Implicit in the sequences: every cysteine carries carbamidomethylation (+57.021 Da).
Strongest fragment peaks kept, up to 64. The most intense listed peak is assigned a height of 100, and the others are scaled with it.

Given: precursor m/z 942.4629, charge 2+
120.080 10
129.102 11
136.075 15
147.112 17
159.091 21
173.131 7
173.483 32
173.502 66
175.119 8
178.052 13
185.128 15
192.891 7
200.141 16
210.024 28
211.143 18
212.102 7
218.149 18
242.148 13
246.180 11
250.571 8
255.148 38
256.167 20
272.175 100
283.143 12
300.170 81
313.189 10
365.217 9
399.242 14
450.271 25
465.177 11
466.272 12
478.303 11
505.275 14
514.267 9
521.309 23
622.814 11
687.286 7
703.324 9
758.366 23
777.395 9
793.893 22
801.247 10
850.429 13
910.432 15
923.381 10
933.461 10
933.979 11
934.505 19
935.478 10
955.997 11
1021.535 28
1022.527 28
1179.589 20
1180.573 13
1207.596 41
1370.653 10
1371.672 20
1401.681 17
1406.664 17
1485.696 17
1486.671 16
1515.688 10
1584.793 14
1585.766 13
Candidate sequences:
- WLVDYGESGEQVAGFVK (99%)
Molecular formula: C87H126N20O27 | Calculated mass: 1882.9101 Da | Mass error: +0.6 ppm | Intensity explained: 39% | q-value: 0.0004 | Neutral mass: 1882.911 Da | Residues the ladder does not order: W1-L2, G6-E7, G9-V12, G14-F15
Matched peaks: 120.080 is imm(F) | 129.102 is y1-H2O+ | 136.075 is imm(Y) | 147.112 is y1+ | 159.091 is imm(W) | 246.180 is y2+ | 272.175 is a2+ | 300.170 is b2+ | 399.242 is b3+ | 450.271 is y4+ | 514.267 is b4+ | 521.309 is y5+ | 933.461 is p-H2O++ | 934.505 is y9+ | 1021.535 is y10+ | 1207.596 is y12+ | 1370.653 is y13+ | 1485.696 is y14+

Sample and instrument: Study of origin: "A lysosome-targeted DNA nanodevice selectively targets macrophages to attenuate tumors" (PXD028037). The sample was sourced from Mus musculus. The proteins had been digested by trypsin. Fragment spectra were generated by HCD and measured on Orbitrap Fusion Lumos.